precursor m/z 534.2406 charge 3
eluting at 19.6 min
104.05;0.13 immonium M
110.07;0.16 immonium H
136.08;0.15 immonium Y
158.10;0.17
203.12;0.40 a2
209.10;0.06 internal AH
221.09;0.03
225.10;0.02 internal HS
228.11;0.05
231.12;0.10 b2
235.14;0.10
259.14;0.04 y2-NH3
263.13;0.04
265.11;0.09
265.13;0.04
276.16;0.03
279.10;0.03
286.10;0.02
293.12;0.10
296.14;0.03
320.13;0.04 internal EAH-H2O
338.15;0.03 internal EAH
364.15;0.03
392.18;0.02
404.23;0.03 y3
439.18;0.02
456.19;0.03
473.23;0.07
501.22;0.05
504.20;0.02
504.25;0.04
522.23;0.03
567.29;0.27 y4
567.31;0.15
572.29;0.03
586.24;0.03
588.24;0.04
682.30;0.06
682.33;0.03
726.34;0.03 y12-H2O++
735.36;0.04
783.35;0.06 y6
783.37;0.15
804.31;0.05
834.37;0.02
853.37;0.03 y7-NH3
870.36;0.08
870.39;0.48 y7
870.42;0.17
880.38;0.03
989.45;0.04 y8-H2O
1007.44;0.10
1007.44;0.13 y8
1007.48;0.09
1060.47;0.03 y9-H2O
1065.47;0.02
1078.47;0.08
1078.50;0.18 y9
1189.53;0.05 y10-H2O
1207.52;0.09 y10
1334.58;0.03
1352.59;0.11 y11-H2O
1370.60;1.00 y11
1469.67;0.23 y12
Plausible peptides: {"MVYEAHSTDYQTR": "99%"}
Chemical formula: C68H101N19O24S
Calculated monoisotopic mass: 1599.6988 Da
Explained intensity: 63%
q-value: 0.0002
Protein: D-tagatose-1,6-bisphosphate aldolase subunit GatZ (gatZ, Q8X7H4)
Residues: 252-264
Taxon: Escherichia coli
Observed mass: 1599.700 Da

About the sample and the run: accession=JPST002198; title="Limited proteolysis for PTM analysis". The digestion used trypsin. Acquired on TripleTOF 5600.